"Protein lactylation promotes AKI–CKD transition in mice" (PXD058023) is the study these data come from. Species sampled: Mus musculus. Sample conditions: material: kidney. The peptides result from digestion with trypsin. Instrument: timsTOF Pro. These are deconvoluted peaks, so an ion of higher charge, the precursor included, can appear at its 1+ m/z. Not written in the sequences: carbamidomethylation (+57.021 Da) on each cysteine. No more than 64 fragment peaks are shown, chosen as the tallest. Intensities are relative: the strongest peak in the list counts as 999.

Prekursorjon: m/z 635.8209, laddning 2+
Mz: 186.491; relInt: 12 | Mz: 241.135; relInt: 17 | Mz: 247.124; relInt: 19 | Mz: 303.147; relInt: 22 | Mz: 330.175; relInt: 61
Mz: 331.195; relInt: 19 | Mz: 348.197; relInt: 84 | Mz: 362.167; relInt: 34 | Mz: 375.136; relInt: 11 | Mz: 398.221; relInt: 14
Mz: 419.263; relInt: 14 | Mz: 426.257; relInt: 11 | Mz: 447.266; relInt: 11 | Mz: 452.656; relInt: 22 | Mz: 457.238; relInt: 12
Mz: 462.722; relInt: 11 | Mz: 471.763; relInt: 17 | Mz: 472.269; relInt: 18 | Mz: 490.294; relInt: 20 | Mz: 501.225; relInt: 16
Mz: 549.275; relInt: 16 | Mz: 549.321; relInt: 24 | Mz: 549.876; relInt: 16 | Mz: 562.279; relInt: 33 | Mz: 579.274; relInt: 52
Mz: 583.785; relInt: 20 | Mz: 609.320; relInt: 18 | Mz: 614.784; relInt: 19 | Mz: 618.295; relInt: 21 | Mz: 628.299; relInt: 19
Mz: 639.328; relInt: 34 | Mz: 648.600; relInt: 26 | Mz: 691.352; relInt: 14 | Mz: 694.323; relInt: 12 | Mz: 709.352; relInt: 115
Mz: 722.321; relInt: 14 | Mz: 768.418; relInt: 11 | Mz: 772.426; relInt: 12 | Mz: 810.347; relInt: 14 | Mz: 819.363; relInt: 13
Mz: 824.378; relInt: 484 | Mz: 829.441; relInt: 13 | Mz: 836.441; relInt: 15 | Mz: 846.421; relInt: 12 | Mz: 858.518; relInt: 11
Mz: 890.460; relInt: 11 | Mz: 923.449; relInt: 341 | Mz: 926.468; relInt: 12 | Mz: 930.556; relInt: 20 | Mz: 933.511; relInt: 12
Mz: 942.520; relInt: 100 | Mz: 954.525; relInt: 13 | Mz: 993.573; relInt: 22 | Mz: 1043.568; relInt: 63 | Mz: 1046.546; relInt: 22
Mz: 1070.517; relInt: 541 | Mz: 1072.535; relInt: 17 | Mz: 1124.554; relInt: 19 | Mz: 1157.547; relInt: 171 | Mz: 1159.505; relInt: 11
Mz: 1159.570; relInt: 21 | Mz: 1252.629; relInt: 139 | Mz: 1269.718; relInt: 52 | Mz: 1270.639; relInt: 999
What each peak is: 330.18 is b3-H2O; 348.20 is b3; 362.17 is FVD internal; 419.26 is a4; 447.27 is b4; 549.32 is y4; 562.28 is b5; 579.27 is y9 2+; 691.35 is y5-H2O; 694.32 is a6; 709.35 is y5; 722.32 is b6; 824.38 is y6; 923.45 is y7; 1070.52 is y8; 1157.55 is y9; 1270.64 is prec
Rank 1: ISFVDCSK[hydroxyisobutyryl]TK [likely] or ISFVDCSKTK[hydroxyisobutyryl] [unlikely]
The peaks do not settle the modification site.
Protein: Cystathionine gamma-lyase (Cth, Q8VCN5) | Protein's organism: Mus musculus | Neutral mass: 1269.627 Da